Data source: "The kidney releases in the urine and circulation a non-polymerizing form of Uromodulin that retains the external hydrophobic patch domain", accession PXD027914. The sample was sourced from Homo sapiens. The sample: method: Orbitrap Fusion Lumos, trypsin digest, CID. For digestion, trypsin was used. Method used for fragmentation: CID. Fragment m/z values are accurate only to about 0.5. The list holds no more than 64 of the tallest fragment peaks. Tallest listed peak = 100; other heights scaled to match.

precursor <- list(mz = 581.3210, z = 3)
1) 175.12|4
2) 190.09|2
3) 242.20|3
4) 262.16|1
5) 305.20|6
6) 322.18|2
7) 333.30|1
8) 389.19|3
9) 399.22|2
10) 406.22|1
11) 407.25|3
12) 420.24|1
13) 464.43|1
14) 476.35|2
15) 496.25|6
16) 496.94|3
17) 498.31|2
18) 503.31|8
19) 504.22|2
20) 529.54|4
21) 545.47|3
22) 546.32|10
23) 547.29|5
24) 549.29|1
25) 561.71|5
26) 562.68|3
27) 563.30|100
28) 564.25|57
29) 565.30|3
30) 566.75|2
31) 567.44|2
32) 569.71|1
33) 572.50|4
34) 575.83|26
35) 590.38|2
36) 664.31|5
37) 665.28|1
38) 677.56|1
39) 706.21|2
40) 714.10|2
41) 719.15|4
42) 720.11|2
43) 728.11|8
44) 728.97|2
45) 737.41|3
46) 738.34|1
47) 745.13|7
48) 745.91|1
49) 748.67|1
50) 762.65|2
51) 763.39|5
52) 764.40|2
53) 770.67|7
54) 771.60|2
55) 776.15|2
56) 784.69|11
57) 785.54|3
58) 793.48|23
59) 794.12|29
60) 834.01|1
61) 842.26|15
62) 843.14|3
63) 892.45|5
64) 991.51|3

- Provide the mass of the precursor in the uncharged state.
  With 1.00728 as the proton mass, (m/z − 1.00728) × 3 = 1740.941 Da.

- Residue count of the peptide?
  The peptide has 14 residues.

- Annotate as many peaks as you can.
  175.12 -> y1+ +R, 389.19 -> y3+ +TI, 590.38 -> y5+ +NS, 737.41 -> y6+ +F, 561.71 -> y9++ +EQQ, 745.13 -> y12++ +PLR, 793.48 -> y13++ +P, 503.31 -> b8++, 728.11 -> b12++, 784.69 -> b13++ or y13-H2O++, 738.34 -> y6+ 13C

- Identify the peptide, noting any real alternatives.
  RPPLREQQFNSTIR
Estimated probability: 0.99

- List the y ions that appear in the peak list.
  y1, y3, y5, y6, y9, y12 and y13.